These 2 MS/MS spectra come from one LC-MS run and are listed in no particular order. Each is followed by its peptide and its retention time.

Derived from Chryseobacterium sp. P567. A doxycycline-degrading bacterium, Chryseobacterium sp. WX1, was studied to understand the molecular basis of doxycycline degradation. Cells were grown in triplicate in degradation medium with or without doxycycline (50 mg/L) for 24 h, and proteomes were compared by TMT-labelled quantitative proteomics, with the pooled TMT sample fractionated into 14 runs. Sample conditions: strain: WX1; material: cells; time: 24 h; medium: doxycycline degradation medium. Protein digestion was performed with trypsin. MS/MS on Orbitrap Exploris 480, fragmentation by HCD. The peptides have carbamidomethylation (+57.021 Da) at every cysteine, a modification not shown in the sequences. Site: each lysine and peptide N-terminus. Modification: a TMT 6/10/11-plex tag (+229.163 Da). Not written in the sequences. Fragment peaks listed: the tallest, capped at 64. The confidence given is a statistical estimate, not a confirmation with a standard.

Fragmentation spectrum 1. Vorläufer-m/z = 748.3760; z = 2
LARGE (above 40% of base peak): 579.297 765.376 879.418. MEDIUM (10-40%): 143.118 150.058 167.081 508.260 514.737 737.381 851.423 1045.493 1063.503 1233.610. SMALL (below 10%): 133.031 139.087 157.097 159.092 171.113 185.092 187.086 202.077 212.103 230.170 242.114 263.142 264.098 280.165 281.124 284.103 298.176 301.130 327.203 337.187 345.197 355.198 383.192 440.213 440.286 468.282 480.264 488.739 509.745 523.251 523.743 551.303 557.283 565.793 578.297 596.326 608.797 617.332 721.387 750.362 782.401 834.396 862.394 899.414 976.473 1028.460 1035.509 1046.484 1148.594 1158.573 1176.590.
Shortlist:
* DYAWNPSLGIM - 99%
Peak annotations: 143.118 [int(LG-CO)]; 150.058 [y1]; 157.097 [int(PS-CO)]; 159.092 [Imm-W]; 167.081 [int(PS-H2O)]; 171.113 [int(LG)]; 185.092 [int(PS)]; 212.103 [int(NP)]; 230.170 [intact tag]; 263.142 [y2]; 280.165 [int(PSL-H2O)]; 298.176 [int(PSL)]; 301.130 [int(WN)]; 345.197 [b1]; 355.198 [int(PSLG)]; 468.282 [int(PSLGI)]; 480.264 [a2]; 508.260 [b2]; 551.303 [a3]; 579.297 [b3]; 617.332 [y6]; 737.381 [a4]; 765.376 [b4]; 851.423 [a5]; 862.394 [b5-NH3]; 879.418 [b5]; 976.473 [b6]; 1035.509 [a7]; 1045.493 [b7-H2O]; 1046.484 [b7-NH3]; 1063.503 [b7]; 1148.594 [a8]; 1158.573 [b8-H2O]; 1176.590 [b8]; 1233.610 [b9]
Eluted at 42.0 min

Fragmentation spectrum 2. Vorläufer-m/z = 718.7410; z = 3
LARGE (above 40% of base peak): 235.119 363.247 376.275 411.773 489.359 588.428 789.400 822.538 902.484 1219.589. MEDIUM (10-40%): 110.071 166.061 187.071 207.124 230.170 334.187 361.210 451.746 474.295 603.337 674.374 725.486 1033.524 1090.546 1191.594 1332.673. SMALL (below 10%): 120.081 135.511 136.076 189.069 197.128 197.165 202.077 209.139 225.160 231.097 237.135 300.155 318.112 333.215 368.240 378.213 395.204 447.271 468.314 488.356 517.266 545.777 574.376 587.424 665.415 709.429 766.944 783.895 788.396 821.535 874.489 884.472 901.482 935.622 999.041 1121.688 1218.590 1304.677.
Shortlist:
* MIEADLMGEIPHVIK - 99%
Peak annotations: 110.071 [Imm-H]; 187.071 [int(AD)]; 189.069 [int(MG)]; 207.124 [int(PH-CO)]; 209.139 [int(HV-CO)]; 230.170 [intact tag]; 235.119 [int(PH)]; 237.135 [int(HV)]; 300.155 [int(ADL)]; 318.112 [int(MGE)]; 333.215 [a1]; 334.187 [int(PHV)]; 361.210 [b1]; 363.247 [y4++]; 376.275 [y1]; 411.773 [y5++]; 447.271 [int(IPHV)]; 468.314 [y6++]; 474.295 [b2]; 489.359 [y2]; 588.428 [y3]; 603.337 [b3]; 674.374 [b4]; 725.486 [y4]; 783.895 [b12++]; 789.400 [b5]; 822.538 [y5]; 874.489 [a6]; 884.472 [b6-H2O]; 902.484 [b6]; 935.622 [y6]; 1033.524 [b7]; 1090.546 [b8]; 1121.688 [y8]; 1191.594 [a9]; 1219.589 [b9]; 1304.677 [a10]; 1332.673 [b10]
Eluted at 42.1 min